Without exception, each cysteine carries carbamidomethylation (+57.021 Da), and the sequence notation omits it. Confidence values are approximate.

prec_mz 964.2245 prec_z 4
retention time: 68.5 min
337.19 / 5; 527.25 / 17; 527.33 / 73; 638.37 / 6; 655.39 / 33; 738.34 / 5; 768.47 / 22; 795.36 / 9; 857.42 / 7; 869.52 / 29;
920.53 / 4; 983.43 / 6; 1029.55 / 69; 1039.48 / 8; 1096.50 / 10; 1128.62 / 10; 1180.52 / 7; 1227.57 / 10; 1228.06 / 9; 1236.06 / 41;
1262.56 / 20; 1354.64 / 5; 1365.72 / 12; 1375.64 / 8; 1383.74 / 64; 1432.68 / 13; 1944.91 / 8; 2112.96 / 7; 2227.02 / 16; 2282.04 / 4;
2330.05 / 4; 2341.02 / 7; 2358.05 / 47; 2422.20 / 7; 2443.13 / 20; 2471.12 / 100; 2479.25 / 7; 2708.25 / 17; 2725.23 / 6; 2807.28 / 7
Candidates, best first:
1) KPADDPNGPPSADLGPANNHFNMLPGTVCTLQPAALR (high)
PTMs: only the fixed ones | Calculated mass: 3852.8676 Da | Intensity explained: 89% | Source protein: ribonuclease Z (SMACR_05302, A0A8S9A0I5) | Observed mass: 3852.869 Da | Stretches of unproven order: K1-D5, P6-N7, P9-D13, P16-F21, P25-T27, P33-R37
Peak identities: {"b5+": 527.25, "y5+": 527.33, "y6-NH3+": 638.37, "y6+": 655.39, "b7+": 738.34, "y7+": 768.47, "b8+": 795.36, "y8+": 869.52, "y9+": 1029.55, "y10+": 1128.62, "b24-NH3++": 1227.57, "b24++": 1236.06, "b13+": 1262.56, "b27-H2O++": 1354.64, "y13-H2O+": 1365.72, "b14+": 1375.64, "y13+": 1383.74, "b15+": 1432.68, "b21+": 2112.96, "b22+": 2227.02, "a23+": 2330.05, "b23-NH3+": 2341.02, "b23+": 2358.05, "y22+": 2422.20, "a24+": 2443.13, "b24+": 2471.12, "y23+": 2479.25, "b27-H2O+": 2708.25}

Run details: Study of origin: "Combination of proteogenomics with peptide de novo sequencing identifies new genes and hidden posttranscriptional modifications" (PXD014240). Sample species: Sordaria macrospora. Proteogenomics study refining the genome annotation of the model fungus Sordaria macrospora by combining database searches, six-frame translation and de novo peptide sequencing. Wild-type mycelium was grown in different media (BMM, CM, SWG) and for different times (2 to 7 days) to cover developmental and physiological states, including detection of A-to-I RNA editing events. Proteolysis: trypsin.